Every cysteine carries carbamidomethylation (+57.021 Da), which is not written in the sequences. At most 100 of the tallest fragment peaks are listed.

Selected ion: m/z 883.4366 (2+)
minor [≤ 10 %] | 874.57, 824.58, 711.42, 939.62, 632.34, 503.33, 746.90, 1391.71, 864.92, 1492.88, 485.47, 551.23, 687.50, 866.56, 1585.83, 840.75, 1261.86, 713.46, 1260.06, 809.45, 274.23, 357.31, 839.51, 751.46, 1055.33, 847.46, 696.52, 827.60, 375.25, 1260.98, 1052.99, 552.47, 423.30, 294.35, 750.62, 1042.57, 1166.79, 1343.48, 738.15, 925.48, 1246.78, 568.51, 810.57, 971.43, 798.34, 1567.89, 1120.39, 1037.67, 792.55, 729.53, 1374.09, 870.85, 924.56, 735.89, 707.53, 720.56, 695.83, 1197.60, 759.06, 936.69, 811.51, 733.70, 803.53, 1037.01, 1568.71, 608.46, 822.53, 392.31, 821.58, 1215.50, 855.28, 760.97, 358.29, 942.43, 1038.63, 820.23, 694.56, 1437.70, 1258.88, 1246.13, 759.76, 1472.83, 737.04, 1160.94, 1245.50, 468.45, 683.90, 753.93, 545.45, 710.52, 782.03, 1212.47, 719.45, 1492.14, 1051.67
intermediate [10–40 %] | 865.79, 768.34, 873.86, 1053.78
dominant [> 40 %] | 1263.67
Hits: {"CLTQPLNDLCQELR[Label:13C(6)]": "99%"}
Modified residues: a heavy SILAC label on R14; Elemental formula: C66[13C]6H122N22O25S2; Mass error: -0.4 ppm; Intensity explained: 53%; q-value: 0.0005; Protein: Retinoic acid early-inducible protein 1-epsilon (Raet1e, Q9CZQ6); Location: 88-101; Precursor neutral mass: 1764.859 Da
Assigned peaks:
- 294.35: y2
- 423.30: y3
- 711.42: y5
- 824.58: y6
- 939.62: y7
- 1053.78: y8
- 1166.79: y9
- 1263.67: y10
- 632.34: y10^2
- 1391.71: y11
- 1492.88: y12
- 746.90: y12^2
- 274.23: b2
- 375.25: b3
- 503.33: b4
- 713.46: b6
- 827.60: b7
- 1585.83: b13
- 687.50: y11-H2O^2
- 357.31: b3-H2O
- 809.45: b7-H2O
- 874.57: precursor-H2O^2

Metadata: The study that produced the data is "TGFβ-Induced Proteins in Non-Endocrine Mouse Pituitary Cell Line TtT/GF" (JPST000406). In terms of species, the sample is from Mus musculus. Recorded for this sample: strain: TtT/GF; material: cultured cells; silac mix: vehicle (light) and SB431542 TGFβ receptor I inhibitor (heavy); fraction: fraction 4. Cleaved with trypsin. Data were collected on LTQ Orbitrap. Low-resolution MS/MS; allow 0.5 m/z on fragment masses.